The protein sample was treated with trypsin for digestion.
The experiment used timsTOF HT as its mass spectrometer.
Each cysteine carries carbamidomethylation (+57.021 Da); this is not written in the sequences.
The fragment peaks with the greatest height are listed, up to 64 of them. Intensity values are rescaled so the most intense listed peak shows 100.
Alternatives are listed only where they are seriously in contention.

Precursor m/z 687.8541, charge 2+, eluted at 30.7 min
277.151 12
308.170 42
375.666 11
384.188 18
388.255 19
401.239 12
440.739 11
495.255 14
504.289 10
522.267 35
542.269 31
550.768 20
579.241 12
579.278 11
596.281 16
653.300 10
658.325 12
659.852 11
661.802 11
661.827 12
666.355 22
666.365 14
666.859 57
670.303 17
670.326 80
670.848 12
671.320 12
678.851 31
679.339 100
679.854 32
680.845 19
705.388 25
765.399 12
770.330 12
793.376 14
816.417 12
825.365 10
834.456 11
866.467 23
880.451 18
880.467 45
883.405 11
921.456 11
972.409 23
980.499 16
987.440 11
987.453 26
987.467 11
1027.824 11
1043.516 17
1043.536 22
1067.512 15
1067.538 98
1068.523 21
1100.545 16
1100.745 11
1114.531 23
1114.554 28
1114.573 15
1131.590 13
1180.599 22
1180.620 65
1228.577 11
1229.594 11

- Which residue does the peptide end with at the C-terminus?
  Lysine, i.e. K.

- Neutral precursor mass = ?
  1373.694 Da, the result of (m/z minus 1.00728) times 2.

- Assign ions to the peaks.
  388.26: y3, 866.47: y7, 980.50: y8, 1067.54: y9, 1180.62: y10, 308.17: b3, 596.28: b6, 987.45: b9, 1100.55: b10, 550.77: b10^2, 1228.58: b11, 579.24: b6-NH3, 542.27: b10-NH3^2, 678.85: precursor-H2O^2, 679.34: precursor-NH3^2

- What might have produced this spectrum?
  GHISNSYLDLQK (0.99)

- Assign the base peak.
  The peak at m/z 679.339 is the ion precursor-NH3^2, which here means the whole peptide after loss of ammonia.

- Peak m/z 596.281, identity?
  m/z 596.281 is assigned as b6, that is, the first 6 residues (GHISNS), charge 1+.

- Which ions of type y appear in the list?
  y3, y7, y8, y9 and y10.

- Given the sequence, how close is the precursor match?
  Calculated m/z: 687.8542; error: -0.2 ppm.